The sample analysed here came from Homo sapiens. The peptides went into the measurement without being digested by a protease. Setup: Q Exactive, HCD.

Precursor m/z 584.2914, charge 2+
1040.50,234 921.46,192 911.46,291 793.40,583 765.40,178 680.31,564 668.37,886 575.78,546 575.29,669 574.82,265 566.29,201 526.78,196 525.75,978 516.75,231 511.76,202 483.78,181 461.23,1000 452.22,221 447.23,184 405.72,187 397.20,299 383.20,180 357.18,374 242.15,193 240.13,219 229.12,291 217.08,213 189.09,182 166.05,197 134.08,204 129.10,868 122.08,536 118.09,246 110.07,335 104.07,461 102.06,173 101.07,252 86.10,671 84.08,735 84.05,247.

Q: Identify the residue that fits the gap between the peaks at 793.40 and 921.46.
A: gap=128.06; residue=glutamine (Q); residue mass=128.06

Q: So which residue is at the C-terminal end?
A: V (valine).

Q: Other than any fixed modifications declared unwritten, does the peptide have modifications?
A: None to report.

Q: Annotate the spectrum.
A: {"y1 +V": 118.09, "b5": 680.31, "b6 +L": 793.40, "b6++": 397.20, "b7 +Q": 921.46, "b7++": 461.23, "b8++ +E": 525.75, "y2-H2O": 229.12, "y3-H2O": 357.18, "b7-H2O++": 452.22, "b8-H2O++": 516.75, "a1": 102.06, "a6": 765.40, "precursor-H2O++": 575.29, "precursor-NH3++": 575.78, "internal-LQ": 242.15, "imm. E-H2O": 84.05, "imm. L/I": 86.10, "imm. Q": 101.07, "imm. H": 110.07}

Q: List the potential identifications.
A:
#1 EERQHLQEV - 85%
#2 ERQEHIQEV - 15%

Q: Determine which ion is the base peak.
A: Peak m/z 461.23 -> b7++: the first 7 residues (EERQHLQ), charge 2+.

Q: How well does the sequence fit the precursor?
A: The expected m/z is 584.2913, making the error +0.2 ppm.